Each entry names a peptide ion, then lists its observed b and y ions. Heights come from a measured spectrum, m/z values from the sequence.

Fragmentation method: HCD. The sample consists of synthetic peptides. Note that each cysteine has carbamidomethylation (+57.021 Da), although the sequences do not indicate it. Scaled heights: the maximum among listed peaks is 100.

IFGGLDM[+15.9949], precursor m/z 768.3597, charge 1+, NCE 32
166.053 36 y1
261.160 18 b2
281.080 100 y2
318.181 7 b3
375.203 46 b4
394.164 18 y3
451.186 12 y4
488.287 5 b5
508.207 23 y5
603.314 6 b6
655.276 16 y6

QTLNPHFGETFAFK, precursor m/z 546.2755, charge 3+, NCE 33
147.113 36 y1
183.113 9 y3++
230.114 6 b2
294.181 35 y2
307.171 3 y5++
365.218 18 y3
473.737 2 y8++
512.287 9 y4
542.267 100 y9++
590.793 85 y10++
613.334 12 y5
647.814 8 y11++
704.356 10 y12++
742.377 4 y6
754.880 4 y13++
799.398 49 y7
946.467 73 y8
1083.526 9 y9
1180.579 6 y10

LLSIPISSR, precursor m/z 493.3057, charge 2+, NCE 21
227.175 37 b2
280.164 7 y5++
314.207 15 b3
336.706 2 y6++
349.183 1 y3
427.292 7 b4
436.764 2 y8++
462.267 1 y4
559.320 100 y5
672.404 6 y6
759.436 75 y7
872.520 3 y8

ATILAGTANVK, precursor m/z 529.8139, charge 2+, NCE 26
147.113 2 y1
173.092 12 b2
246.181 2 y2
286.176 22 b3
360.224 3 y3
387.229 4 y8++
399.260 16 b4
431.261 4 y4
443.771 8 y9++
470.297 6 b5
532.309 6 y5
589.330 75 y6
660.367 100 y7
773.452 66 y8
886.536 14 y9

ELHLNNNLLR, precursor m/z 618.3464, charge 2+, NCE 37
175.119 29 y1
243.134 2 b2
288.203 7 y2
380.193 49 b3
401.287 4 y3
493.277 3 b4
497.283 48 y8++
515.330 7 y4
553.825 3 y9++
629.373 18 y5
743.416 94 y6
835.406 2 b7
856.500 100 y7
948.490 1 b8
993.559 18 y8

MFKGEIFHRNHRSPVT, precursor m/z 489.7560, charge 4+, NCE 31
110.071 3 imm. H
120.066 57 y1
219.134 1 y2
279.116 10 b2
316.187 3 y3
368.532 4 y9+++
403.219 2 y4
407.211 3 b3
417.555 3 y10+++
455.250 4 y11+++
464.233 2 b4
483.765 5 y8++
498.264 3 y12+++
517.271 13 y13+++
518.602 4 b12+++
547.612 9 b13+++
552.294 49 y9++
559.969 95 y14+++
579.963 7 b14+++
593.275 12 b5
608.992 80 y15+++
612.986 56 b15+++
625.829 41 y10++
630.819 2 b10++
682.371 18 y11++
706.359 8 b6
746.892 6 y12++
775.403 100 y13++
839.450 10 y14++

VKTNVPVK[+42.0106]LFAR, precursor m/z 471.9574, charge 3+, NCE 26
175.119 8 y1
228.171 5 b2
246.156 11 y2
253.658 5 y4++
271.668 2 b5++
320.195 19 b6++
338.711 15 y5++
369.729 1 b7++
388.245 1 y6++
393.224 57 y3
436.771 79 y7++
443.261 14 b4
454.782 13 b8++
486.305 2 y8++
506.309 100 y4
542.330 38 b5
543.327 7 y9++
639.382 8 b6
657.898 5 y11++
676.414 78 y5
738.451 14 b7
775.482 18 y6
872.535 24 y7
908.556 8 b8
1021.640 1 b9

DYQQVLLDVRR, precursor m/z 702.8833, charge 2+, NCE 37
175.119 100 y1
279.098 42 b2
329.703 2 y5++
331.220 4 y2
386.245 8 y6++
407.156 47 b3
430.288 69 y3
435.780 7 y7++
499.809 12 y8++
535.215 32 b4
545.315 15 y4
563.838 18 y9++
634.283 19 b5
645.370 79 y10++
658.399 12 y5
747.367 4 b6
771.484 20 y6
860.451 2 b7
870.552 10 y7
998.611 7 y8
1126.669 2 y9
1230.648 4 b10

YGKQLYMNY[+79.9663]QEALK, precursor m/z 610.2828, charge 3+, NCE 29
147.113 33 y1
260.197 30 y2
331.234 19 y3
349.187 8 b3
460.277 15 y4
473.208 10 y7++
477.246 18 b4
538.728 24 y8++
588.335 23 y5
590.330 44 b5
620.259 12 y9++
753.393 51 b6
804.878 9 y12++
831.365 48 y6
833.389 42 y13++
884.433 14 b7
945.408 100 y7
1076.448 44 y8
1239.512 13 y9

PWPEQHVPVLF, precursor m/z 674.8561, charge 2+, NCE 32
166.086 27 y1
279.170 29 y2
284.139 100 b2
388.180 19 b6++
437.714 25 b7++
475.292 23 y4
486.240 10 b8++
535.775 14 b9++
574.360 5 y5
638.293 6 b5
775.352 30 b6
874.421 40 b7
1065.573 31 y9
1070.542 6 b9

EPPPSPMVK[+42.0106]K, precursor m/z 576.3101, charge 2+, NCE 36
147.113 19 y1
227.103 14 b2
317.218 46 y2
322.694 11 y5++
324.155 4 b3
366.210 3 y6++
414.736 20 y7++
416.287 21 y3
463.262 74 y8++
511.789 6 y9++
547.327 8 y4
644.380 82 y5
731.412 28 y6
828.465 69 y7
925.518 100 y8

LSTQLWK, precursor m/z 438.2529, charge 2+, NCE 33
147.113 40 y1
201.123 22 b2
333.192 75 y2
430.230 31 b4
446.276 39 y3
574.335 20 y4
675.382 53 y5
762.414 100 y6